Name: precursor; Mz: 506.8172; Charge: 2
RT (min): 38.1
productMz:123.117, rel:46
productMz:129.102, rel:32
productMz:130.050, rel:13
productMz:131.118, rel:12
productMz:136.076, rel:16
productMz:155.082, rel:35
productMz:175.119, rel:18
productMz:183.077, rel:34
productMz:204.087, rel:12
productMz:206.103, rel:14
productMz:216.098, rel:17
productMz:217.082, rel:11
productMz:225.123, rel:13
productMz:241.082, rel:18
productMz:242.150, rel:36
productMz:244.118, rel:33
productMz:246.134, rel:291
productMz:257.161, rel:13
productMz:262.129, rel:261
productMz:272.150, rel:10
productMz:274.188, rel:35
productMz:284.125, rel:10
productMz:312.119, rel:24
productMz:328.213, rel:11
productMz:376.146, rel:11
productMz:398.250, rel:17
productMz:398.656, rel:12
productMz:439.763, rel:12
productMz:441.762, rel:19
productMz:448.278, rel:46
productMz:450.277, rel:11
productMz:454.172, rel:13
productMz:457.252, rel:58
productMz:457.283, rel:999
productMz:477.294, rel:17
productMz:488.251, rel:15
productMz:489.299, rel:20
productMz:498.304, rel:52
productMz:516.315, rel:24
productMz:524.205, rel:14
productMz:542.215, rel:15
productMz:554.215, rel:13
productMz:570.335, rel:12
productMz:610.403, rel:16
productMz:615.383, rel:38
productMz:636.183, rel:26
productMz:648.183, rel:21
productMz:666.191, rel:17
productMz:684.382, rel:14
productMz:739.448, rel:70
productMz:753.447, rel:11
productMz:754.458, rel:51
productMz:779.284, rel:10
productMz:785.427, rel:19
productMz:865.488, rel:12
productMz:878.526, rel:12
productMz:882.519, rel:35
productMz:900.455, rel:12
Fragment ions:
ion	m/z
y2 +RV	274.188
y4 +LE	516.315
y5 +V	615.383
y7++ +QR	450.277
b2 +IQ	242.150
b3 +R	398.250
b5 +VL	610.403
b6 +E	739.448
b7++ +R	448.278
y2-NH3	257.161
y6-NH3	754.458
y7-NH3	882.519
y7-NH3++	441.762
b2-NH3	225.123
b7-NH3	878.526
b7-NH3++	439.763
precursor-NH3++	498.304
Match: IQRVLERV
Probability correct: 0.99
Mods: none | Formula: C44H81N15O12 | Theoretical neutral mass: 1011.6189 Da | Matched intensity: 18% | Backbone bonds with an ion: 7 of 7 | Protein match: Protein Niban 2 (NIBAN2, Q96TA1) | Position in protein: 469-476 | Organism: Homo sapiens | Neutral mass: 1011.620 Da | Stretches of unproven order: none
Looks chimeric with: LDTNLPANR [z=2] - y1 175.119, y4 457.252, y5 570.335, y6 684.382, y7 785.427, y8 900.455

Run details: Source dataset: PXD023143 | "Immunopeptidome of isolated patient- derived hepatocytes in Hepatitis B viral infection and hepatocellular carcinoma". Biological source: Homo sapiens. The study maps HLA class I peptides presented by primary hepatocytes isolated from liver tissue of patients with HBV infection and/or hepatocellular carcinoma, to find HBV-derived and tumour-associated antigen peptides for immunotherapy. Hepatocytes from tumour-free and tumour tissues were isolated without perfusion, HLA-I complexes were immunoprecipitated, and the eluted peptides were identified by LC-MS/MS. The workflow contained no protease digestion step. Measured on Orbitrap Fusion Lumos (HCD).